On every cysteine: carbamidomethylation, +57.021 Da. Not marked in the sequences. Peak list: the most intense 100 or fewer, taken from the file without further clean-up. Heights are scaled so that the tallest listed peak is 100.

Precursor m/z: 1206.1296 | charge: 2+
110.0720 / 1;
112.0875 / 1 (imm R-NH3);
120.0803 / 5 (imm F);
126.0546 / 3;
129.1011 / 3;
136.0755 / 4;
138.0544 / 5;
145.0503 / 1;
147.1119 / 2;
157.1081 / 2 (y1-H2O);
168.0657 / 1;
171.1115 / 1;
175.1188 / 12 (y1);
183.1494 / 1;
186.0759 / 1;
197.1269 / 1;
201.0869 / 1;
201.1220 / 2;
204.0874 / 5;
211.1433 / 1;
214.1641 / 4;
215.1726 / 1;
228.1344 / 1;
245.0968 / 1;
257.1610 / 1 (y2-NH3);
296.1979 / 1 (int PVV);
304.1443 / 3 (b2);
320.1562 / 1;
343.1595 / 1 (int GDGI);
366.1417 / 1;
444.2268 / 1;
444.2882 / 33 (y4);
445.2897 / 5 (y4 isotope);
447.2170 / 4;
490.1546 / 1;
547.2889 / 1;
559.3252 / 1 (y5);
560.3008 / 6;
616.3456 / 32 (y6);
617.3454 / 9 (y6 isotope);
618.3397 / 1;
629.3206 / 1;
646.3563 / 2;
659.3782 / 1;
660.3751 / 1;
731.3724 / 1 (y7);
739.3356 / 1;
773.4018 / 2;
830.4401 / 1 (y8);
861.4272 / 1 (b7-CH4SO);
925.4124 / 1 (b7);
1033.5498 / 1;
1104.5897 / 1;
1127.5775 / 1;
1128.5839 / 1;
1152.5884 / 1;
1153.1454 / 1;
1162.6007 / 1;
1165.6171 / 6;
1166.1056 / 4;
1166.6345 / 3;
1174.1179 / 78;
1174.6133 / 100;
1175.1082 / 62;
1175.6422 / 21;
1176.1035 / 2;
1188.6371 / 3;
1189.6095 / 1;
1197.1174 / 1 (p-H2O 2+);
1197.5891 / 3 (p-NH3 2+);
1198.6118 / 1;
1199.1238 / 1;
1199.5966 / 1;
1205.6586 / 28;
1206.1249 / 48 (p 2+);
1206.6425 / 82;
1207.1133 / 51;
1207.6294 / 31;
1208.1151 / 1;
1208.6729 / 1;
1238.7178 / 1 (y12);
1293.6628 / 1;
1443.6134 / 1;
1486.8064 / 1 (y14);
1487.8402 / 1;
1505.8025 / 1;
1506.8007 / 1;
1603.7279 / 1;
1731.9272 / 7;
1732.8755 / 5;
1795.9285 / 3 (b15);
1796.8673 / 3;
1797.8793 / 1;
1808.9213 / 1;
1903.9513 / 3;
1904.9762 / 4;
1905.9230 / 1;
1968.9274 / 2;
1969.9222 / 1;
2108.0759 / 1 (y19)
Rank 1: RM(+15.99)PTFFETFPVVLVDGDGIVR
Confidence: 0.90
Close rivals: none close
Mods: oxidation on M2
Formula: C111H171N27O31S
Calculated monoisotopic mass: 2410.2355 Da
Mass error: +3.8 ppm
Backbone bonds with an ion: 9 of 20
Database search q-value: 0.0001
From protein: Photosystem II CP47 reaction center protein (psbB, P56777)
Organism: Arabidopsis thaliana
Measured neutral mass: 2410.245 Da
Residues whose order the peaks leave open: R1-M2, P3-E7, T8-F9, P10-L13, G18-V20

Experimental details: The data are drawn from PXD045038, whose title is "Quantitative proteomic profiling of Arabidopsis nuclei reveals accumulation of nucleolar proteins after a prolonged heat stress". Organism of origin: Arabidopsis thaliana. Sample conditions: strain: Col-0; material: seedling nuclei; time: 15-day-old seedlings; medium: MS medium with 1% sucrose; extract: nuclear protein extract. For digestion, trypsin was used. Mass spectrometer: Q Exactive Plus.